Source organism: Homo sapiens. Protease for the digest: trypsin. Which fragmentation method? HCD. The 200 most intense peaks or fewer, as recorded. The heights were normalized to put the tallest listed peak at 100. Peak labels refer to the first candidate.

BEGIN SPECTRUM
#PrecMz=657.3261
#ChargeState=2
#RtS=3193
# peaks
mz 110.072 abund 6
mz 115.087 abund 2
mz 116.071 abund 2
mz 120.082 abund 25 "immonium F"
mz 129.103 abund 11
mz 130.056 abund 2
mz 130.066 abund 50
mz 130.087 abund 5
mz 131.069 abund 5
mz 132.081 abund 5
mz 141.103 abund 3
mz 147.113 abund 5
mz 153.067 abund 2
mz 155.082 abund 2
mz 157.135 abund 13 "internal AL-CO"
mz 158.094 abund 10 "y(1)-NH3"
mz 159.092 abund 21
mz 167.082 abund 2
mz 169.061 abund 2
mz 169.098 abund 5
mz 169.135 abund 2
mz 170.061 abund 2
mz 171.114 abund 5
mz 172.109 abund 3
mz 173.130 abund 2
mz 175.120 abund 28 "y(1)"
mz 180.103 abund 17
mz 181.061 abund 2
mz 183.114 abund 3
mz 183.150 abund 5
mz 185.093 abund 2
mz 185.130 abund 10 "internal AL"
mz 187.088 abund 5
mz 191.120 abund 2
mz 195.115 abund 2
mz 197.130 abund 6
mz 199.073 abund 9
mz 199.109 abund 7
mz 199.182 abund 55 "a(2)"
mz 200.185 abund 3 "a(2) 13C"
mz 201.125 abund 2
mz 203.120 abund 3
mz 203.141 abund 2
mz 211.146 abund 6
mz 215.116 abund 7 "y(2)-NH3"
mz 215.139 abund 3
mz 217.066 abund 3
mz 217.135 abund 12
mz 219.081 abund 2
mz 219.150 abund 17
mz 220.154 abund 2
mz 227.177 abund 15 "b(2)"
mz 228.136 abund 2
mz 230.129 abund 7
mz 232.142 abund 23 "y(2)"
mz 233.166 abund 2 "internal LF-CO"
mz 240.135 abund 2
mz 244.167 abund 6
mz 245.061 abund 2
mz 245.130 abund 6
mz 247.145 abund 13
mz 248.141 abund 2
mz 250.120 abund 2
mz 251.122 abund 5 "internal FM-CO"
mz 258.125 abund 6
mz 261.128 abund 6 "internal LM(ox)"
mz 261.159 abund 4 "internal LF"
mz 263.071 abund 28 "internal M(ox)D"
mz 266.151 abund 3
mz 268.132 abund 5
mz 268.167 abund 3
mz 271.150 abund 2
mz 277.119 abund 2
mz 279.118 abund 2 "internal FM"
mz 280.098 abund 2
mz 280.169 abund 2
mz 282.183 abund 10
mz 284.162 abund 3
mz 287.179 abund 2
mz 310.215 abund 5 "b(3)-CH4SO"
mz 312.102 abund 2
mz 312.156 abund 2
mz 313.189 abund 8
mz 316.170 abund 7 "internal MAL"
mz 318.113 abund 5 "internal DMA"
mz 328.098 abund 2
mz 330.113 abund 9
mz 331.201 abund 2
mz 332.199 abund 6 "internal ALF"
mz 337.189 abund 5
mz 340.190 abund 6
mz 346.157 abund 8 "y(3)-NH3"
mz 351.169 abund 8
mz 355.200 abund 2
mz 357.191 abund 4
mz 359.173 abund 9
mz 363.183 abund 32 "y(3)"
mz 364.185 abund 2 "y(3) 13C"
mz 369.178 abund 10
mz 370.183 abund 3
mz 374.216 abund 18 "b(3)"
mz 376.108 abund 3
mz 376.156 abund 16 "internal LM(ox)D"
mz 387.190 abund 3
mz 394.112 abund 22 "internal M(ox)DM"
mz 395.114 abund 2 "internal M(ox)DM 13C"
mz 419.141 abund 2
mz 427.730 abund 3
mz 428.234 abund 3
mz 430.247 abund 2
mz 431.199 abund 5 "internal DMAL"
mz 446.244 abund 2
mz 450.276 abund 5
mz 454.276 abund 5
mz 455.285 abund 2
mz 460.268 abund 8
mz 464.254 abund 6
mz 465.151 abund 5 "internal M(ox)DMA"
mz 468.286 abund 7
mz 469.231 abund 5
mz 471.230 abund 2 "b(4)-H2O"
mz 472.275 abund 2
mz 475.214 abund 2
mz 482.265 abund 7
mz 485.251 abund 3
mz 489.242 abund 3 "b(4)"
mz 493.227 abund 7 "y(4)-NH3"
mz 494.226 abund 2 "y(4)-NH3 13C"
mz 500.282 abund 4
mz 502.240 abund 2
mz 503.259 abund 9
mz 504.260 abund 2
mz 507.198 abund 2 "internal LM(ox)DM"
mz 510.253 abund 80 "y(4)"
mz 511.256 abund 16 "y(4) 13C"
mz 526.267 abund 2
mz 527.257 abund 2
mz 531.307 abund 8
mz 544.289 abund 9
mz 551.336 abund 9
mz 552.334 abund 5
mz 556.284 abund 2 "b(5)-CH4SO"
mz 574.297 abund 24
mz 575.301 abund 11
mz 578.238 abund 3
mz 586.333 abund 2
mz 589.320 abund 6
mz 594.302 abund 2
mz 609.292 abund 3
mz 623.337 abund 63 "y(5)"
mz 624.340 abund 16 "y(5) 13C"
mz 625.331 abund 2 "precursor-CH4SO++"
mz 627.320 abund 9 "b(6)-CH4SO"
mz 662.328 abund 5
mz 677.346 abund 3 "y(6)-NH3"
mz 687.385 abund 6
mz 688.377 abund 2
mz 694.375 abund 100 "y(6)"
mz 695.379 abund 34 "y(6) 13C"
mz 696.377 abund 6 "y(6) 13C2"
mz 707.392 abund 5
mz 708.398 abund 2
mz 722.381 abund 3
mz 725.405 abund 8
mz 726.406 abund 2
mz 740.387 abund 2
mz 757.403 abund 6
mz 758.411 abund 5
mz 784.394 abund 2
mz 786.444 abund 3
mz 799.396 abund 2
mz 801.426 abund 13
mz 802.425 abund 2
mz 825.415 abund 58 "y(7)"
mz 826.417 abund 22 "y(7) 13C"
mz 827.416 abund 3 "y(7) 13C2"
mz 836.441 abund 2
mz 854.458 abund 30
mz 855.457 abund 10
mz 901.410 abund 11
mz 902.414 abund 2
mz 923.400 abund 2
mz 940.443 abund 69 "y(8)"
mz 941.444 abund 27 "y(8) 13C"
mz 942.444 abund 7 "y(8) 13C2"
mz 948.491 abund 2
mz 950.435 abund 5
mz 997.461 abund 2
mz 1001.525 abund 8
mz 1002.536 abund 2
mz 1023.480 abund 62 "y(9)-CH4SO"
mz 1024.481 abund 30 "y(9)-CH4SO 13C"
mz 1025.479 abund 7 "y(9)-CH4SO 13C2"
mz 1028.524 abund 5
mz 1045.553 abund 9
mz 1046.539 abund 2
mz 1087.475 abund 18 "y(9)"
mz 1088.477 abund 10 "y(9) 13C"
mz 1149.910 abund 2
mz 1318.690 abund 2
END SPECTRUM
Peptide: LLM(ox)DMALFMGR [high, 99%]
Formula: C57H96N14O15S3
Theoretical neutral mass: 1312.6342 Da
Matched intensity: 58%
Bonds covered: 9 of 10
Species: Homo sapiens
Stretches of unproven order: none